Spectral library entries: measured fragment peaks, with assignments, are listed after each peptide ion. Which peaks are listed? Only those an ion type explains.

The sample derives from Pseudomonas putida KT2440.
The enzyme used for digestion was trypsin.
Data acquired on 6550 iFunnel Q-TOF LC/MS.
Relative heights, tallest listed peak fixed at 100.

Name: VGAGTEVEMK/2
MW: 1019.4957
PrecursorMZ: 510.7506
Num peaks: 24
72.08 100 immonium V
157.10 61 b2
200.14 4 a3
228.14 11 b3
278.15 4 y2
285.16 3 b4
368.19 3 b5-H2O
407.19 5 y3
423.70 7 y8-H2O^2
432.71 4 y8^2
452.22 3 y9-H2O^2
452.71 4 y9-NH3^2
459.21 3 internal TEVE
461.22 4 y9^2
501.75 10 p-H2O^2
502.25 13 p-NH3^2
506.27 5 y4
614.31 2 b7
635.30 6 y5
736.36 7 y6
743.36 4 b8
793.38 15 y7
864.41 17 y8
921.44 29 y9
Confidence: 0.99